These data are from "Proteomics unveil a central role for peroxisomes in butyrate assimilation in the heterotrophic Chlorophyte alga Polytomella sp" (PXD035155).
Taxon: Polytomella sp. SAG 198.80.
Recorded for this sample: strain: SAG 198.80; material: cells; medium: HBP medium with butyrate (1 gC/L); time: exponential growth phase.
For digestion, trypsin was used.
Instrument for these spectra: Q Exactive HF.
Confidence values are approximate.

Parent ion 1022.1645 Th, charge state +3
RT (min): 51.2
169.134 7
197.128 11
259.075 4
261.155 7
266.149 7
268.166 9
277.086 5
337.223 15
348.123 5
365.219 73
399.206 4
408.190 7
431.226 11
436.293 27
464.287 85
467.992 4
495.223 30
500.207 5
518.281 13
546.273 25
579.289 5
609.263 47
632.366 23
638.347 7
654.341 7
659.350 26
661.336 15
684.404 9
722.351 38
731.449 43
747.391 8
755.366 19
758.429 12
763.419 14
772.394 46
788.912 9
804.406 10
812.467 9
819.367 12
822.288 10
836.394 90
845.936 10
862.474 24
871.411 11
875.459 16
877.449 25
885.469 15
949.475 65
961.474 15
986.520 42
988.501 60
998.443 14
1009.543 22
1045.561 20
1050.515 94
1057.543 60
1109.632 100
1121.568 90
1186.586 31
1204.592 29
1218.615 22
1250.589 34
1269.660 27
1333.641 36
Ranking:
#1 VPPAVPGIMFLSGGQSEM[Oxidation]EATLNLNSM[Oxidation]NK [very high]
Elemental formula: C131H214N34O44S3
Precursor mass error: +0.0 ppm
Explained intensity: 61%
Protein match: Fructose-bisphosphate aldolase (PPAR00522_LOCUS4779, A0A7S0USX9)
Position in protein: 120-148
Interpreted peaks: y2 +NK at 261.155, y3 +M[Oxidation] at 408.190, y4 +S at 495.223, y5 +N at 609.263, y6 +L at 722.351, y7 +N at 836.394, y8 +L at 949.475, y9 +T at 1050.515, y10 +A at 1121.568, y11 +E at 1250.589, b2 +VP at 197.128, b4 +PA at 365.219, b5 +V at 464.287, b8 +PGI at 731.449, b9 +M at 862.474, b10 +F at 1009.543, y4-CH4SO at 431.226, y7-CH4SO at 772.394, y7-NH3 at 819.367, y9-CH4SO at 986.520, y12-CH4SO at 1333.641, a2 at 169.134, a4 at 337.223, a5 at 436.293, internal EM[Oxidation]-H2O at 259.075, internal PPA at 266.149, internal PAV at 268.166, internal EM[Oxidation] at 277.086, internal M[Oxidation]EA at 348.123, internal PGIM at 399.206, internal PGIMF at 546.273